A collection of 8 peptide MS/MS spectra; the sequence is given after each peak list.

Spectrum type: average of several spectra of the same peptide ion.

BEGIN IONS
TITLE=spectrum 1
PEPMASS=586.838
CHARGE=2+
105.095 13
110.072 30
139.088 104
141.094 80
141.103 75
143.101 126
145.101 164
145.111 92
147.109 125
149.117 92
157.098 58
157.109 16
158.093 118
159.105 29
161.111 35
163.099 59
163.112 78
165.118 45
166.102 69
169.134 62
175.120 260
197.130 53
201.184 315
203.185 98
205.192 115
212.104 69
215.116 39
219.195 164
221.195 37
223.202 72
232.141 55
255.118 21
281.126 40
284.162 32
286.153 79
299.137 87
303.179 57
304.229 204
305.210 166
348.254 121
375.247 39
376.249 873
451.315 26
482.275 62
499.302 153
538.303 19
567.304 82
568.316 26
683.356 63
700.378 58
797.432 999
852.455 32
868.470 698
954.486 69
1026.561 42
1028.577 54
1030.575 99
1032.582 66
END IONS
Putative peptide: (itraq8)-APNSPVAGR (confidence 0.99)
Intensity explained: 49%
Labelled peaks: y8 at 797.432, b1 at 376.249, y1 at 175.120, tag ion at 305.210, y5 at 499.302, a1 at 348.254, y1-NH3 at 158.093, int(PNS) at 299.137, y3-NH3 at 286.153, int(PN) at 212.104, y7-NH3 at 683.356, y5-NH3 at 482.275, int(PV-CO) at 169.134, y7 at 700.378, y3 at 303.179, y2 at 232.141, int(PV) at 197.130, int(PNS-H2O) at 281.126, y2-NH3 at 215.116, int(SPV) at 284.162, y1-H2O at 157.109

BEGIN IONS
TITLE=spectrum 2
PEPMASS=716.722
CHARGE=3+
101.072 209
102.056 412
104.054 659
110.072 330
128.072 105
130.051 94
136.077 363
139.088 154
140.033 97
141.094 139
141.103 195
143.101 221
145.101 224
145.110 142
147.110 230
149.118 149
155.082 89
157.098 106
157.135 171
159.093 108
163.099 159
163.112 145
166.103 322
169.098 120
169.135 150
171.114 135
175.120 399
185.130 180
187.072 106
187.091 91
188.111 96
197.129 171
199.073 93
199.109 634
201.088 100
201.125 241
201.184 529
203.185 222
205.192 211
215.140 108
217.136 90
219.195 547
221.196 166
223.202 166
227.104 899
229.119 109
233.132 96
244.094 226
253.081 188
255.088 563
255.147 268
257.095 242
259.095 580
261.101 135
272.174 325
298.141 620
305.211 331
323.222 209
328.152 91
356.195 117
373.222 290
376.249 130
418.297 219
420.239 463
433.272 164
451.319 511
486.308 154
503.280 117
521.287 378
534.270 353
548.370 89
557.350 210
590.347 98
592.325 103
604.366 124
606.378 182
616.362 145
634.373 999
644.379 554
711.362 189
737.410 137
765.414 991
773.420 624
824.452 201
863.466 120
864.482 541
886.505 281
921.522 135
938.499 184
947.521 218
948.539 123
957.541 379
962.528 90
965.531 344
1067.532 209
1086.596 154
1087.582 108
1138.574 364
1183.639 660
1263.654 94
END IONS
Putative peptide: (itraq8)-DTLMVTPEAIESAITPR (confidence 0.99)
Intensity explained: 44%
Labelled peaks: b3 at 634.373, b4 at 765.414, y11 at 1183.639, immonium M at 104.054, y7 at 773.420, int(PEA) at 298.141, y6 at 644.379, b5 at 864.482, b1 at 420.239, immonium E at 102.056, y1 at 175.120, y9 at 957.541, b2 at 521.287, b6 at 965.531, tag ion at 305.211, y2 at 272.174, y3 at 373.222, y8 at 886.505, y2-NH3 at 255.147, b6-H2O at 947.521, y5 at 557.350, a3 at 606.378, y10 at 1086.596, y4 at 486.308, b3-H2O at 616.362, b6-H2O M+1 at 948.539, y3-NH3 at 356.195, b2-H2O at 503.280, y10 M+1 at 1087.582, y11^2+ at 592.325, int(TPE) at 328.152

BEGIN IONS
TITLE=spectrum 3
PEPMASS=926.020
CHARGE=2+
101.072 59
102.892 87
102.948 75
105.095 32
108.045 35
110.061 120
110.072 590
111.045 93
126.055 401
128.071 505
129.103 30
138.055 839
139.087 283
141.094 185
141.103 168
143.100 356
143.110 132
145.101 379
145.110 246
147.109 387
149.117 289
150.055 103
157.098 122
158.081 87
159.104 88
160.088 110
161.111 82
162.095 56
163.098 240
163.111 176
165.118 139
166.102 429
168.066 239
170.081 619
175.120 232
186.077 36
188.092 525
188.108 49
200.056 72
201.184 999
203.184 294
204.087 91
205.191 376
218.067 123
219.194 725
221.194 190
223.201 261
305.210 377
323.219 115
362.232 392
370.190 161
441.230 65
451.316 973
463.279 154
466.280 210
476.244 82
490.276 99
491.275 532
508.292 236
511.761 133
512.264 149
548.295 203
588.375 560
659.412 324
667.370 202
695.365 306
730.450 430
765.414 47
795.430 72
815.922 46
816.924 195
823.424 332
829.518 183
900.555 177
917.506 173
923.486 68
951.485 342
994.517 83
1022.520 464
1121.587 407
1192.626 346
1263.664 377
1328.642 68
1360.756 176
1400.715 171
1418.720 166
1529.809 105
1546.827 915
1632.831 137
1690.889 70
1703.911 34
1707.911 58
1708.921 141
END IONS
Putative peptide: (itraq8)-GEGFQQAVAAHK(itraq8) (confidence 0.99)
Intensity explained: 37%
Labelled peaks: y1 at 451.316, immonium H at 110.072, y2 at 588.375, b2 at 491.275, b7 at 1022.520, y4 at 730.450, b8 at 1121.587, b1 at 362.232, tag ion at 305.210, b10 at 1263.664, b9 at 1192.626, b6 at 951.485, b5 at 823.424, y3 at 659.412, b4 at 695.365, b3 at 548.295, a4 at 667.370, y5 at 829.518, y6 at 900.555, y10 at 1360.756, parent-NH3^2+ at 917.506, b11 at 1400.715, a2 at 463.279, a7 at 994.517, a5 at 795.430, a6 at 923.486, immonium Q at 101.072

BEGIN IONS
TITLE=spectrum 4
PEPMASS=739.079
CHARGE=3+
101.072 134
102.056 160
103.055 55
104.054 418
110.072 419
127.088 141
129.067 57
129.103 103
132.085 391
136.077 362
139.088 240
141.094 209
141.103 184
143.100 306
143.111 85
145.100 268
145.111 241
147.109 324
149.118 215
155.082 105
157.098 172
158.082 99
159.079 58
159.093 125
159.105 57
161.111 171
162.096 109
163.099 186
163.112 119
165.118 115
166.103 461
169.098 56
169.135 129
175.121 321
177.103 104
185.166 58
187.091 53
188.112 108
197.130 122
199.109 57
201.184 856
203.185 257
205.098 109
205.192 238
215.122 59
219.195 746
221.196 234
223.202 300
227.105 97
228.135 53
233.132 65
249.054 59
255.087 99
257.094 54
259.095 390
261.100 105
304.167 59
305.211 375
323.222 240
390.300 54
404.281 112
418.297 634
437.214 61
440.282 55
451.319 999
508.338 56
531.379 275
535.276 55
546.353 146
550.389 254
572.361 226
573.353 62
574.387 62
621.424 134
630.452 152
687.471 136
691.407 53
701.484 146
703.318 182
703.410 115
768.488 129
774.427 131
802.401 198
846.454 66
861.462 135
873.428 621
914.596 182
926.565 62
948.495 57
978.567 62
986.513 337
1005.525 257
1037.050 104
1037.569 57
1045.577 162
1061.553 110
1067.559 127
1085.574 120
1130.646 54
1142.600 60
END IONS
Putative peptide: (itraq8)-E(pyro)GDDVALVGFGTFAVK(itraq8) (confidence 0.99)
Intensity explained: 20%
Labelled peaks: y1 at 451.319, b6 at 873.428, tag ion at 305.211, b7 at 986.513, y2 at 550.389, b5 at 802.401, b4 at 703.318, y3 at 621.424, y4 at 768.488, b8-H2O at 1067.559, b8 at 1085.574, y6 at 926.565, b9 at 1142.600, y8 at 1130.646

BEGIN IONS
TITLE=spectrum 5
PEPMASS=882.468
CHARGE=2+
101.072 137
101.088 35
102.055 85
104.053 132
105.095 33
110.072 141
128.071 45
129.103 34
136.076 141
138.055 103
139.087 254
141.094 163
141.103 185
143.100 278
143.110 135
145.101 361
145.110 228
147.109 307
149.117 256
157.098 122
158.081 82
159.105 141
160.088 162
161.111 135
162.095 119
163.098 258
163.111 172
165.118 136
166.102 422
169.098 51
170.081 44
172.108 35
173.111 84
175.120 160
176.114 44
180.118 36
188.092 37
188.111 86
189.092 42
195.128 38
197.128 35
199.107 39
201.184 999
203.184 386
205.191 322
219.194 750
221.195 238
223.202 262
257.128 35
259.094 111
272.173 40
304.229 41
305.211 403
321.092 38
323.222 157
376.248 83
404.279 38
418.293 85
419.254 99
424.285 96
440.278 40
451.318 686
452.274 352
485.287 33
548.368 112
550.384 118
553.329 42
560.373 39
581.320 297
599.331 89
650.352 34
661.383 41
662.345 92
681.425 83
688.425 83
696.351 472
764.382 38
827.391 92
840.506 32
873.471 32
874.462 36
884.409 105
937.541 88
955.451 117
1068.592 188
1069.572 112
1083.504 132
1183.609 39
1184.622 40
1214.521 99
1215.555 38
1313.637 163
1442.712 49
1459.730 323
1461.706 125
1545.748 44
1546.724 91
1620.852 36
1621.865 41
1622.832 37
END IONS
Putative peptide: (itraq8)-FEN(deam)MGAQMVK(itraq8) (confidence 0.99)
Intensity explained: 28%
Labelled peaks: y1 at 451.318, b3 at 696.351, tag ion at 305.211, b1 at 452.274, b2 at 581.320, y7 at 1068.592, b9 at 1313.637, immonium Q at 101.072, b7 at 1083.504, immonium M at 104.053, y2 at 550.384, b6 at 955.451, b5 at 884.409, b8 at 1214.521, a1 at 424.285, b4 at 827.391, y6 at 937.541, immonium E at 102.055, y3 at 681.425, a2 at 553.329, y8 M+1 at 1184.622, y8 at 1183.609, int(GAQ) at 257.128, parent-H2O^2+ at 873.471

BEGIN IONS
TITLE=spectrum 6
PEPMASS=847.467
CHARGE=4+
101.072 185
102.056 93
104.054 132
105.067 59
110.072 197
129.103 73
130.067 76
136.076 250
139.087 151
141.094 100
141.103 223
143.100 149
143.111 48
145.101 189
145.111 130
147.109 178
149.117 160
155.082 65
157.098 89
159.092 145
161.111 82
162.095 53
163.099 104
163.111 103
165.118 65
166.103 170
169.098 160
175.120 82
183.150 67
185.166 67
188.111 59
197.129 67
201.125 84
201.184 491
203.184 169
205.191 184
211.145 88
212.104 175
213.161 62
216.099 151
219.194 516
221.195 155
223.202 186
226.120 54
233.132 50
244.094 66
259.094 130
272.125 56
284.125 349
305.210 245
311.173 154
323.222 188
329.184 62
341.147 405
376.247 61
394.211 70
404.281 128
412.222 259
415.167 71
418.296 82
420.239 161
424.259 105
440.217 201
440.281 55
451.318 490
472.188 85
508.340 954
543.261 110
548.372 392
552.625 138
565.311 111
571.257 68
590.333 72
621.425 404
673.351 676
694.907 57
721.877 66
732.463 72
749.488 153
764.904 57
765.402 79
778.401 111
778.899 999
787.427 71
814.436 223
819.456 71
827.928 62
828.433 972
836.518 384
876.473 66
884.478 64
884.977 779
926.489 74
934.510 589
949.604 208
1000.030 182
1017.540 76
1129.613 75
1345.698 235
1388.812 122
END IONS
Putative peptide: (itraq8)-DEVRPIDTDPNVLVMPADGVISQLGK(itraq8) (confidence 0.99)
Intensity explained: 61%
Labelled peaks: b11^2+ at 778.899, b12^2+ at 828.433, y2 at 508.340, b13^2+ at 884.977, b9^2+ at 673.351, b14^2+ at 934.510, y1 at 451.318, int(PADG) at 341.147, y3 at 621.425, y5 at 836.518, int(PAD) at 284.125, tag ion at 305.210, b9 at 1345.698, int(PA-CO) at 141.103, y6 at 949.604, int(PADGV) at 440.217, immonium Q at 101.072, b15^2+ at 1000.030, int(PN) at 212.104, b1 at 420.239, int(PA) at 169.098, int(PNV) at 311.173, y4 at 749.488, int(SQ) at 216.099, immonium M at 104.054, y11 at 1388.812, b7^2+ at 565.311, int(PNVL) at 424.259, immonium E at 102.056, int(GV) at 157.098, int(PI) at 211.145, int(IS) at 201.125, b7 at 1129.613, int(GV-CO) at 129.103, y4-NH3 at 732.463, int(MPAD) at 415.167, b4-NH3 at 787.427, int(PI-CO) at 183.150, int(VL-CO) at 185.166, b10^2+ at 721.877, b13-NH3^2+ at 876.473, int(ADG) at 244.094, b5-NH3 at 884.478, int(VL) at 213.161, int(ISQ) at 329.184, y11^2+ at 694.907, int(DGV) at 272.125

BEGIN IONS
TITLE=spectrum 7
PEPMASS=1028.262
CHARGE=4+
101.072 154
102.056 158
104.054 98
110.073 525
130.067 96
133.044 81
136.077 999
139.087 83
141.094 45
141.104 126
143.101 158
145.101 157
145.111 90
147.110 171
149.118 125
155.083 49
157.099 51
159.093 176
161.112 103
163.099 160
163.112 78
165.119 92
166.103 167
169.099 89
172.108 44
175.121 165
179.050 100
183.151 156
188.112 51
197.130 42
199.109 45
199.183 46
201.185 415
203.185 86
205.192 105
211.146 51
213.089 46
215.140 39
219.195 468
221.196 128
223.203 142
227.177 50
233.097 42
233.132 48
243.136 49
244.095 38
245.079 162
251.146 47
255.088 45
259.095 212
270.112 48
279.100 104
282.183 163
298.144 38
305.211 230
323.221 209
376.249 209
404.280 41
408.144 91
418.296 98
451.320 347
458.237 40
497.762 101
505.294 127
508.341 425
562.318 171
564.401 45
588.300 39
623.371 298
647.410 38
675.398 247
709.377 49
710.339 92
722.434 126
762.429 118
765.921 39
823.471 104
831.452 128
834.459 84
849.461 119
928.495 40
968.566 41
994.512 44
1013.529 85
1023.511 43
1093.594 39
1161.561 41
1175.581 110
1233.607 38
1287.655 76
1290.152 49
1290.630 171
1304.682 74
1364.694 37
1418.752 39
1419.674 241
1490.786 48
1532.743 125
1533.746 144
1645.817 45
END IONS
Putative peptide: (itraq8)-AEGISSYYDELIEMTSYWHLLGEGTHTVN(deam)GK(itraq8) (confidence 0.99)
Intensity explained: 53%
Labelled peaks: immonium Y at 136.077, immonium H at 110.073, y2 at 508.341, y1 at 451.320, y3 at 623.371, b4 at 675.398, b10 at 1419.674, tag ion at 305.211, b1 at 376.249, immonium W at 159.093, b9 at 1290.630, b3 at 562.318, int(DE) at 245.079, immonium E at 102.056, b11 M+1 at 1533.746, b6-H2O at 831.452, b2 at 505.294, y4 at 722.434, b11 at 1532.743, b6 at 849.461, b5 at 762.429, b8 at 1175.581, y5 at 823.471, int(YD) at 279.100, immonium M at 104.054, int(YDE) at 408.144, y13^2+ at 834.459, y10-NH3 at 1287.655, y10 at 1304.682, int(LI) at 227.177, y11^2+ at 709.377, int(EL) at 243.136, int(HL) at 251.146, int(LI-CO) at 199.183, b12 at 1645.817, b7-H2O at 994.512, int(MT) at 233.097, int(EL-CO) at 215.140, y12^2+ at 765.921, int(GEG) at 244.095, a4 at 647.410

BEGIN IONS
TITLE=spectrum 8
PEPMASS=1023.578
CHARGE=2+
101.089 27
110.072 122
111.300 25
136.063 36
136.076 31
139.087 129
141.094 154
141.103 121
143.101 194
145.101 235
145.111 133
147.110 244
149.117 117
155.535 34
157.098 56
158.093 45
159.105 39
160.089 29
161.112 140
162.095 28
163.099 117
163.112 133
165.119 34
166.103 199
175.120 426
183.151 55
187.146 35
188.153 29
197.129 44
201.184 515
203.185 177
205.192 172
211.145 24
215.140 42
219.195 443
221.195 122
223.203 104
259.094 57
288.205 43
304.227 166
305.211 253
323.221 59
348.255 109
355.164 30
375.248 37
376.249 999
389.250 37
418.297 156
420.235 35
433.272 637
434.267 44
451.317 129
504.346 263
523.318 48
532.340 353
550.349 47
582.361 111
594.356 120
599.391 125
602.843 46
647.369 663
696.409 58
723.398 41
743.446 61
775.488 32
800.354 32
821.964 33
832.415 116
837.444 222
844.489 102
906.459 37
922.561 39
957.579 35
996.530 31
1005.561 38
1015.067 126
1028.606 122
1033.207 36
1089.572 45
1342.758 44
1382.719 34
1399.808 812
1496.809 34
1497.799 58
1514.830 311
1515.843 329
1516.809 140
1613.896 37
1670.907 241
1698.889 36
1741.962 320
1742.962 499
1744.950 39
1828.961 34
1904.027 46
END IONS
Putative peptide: (itraq8)-AGVN(deam)GGSGIALTGSPITLR (confidence 0.99)
Intensity explained: 56%
Labelled peaks: b1 at 376.249, y15 at 1399.808, b4 at 647.369, b2 at 433.272, b17-NH3 M+1 at 1742.962, y1 at 175.120, b3 at 532.340, y16 M+1 at 1515.843, b17-NH3 at 1741.962, y16 at 1514.830, a3 at 504.346, tag ion at 305.211, y18 at 1670.907, parent-NH3^2+ at 1015.067, y5 at 599.391, y10 at 1028.606, y5-NH3 at 582.361, a1 at 348.255, y8 at 844.489, y7 at 743.446, y16-NH3 at 1497.799, int(GV) at 157.098, int(PI-CO) at 183.151, y1-NH3 at 158.093, b10 at 1089.572, y14 at 1342.758, int(LT-H2O) at 197.129, y2 at 288.205, int(LT) at 215.140, y3 at 389.250, y17 at 1613.896, y9 at 957.579, int(LT-CO) at 187.146, y16-H2O at 1496.809, int(PI) at 211.145

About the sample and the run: The sample material stems from Escherichia coli. Method used for fragmentation: HCD.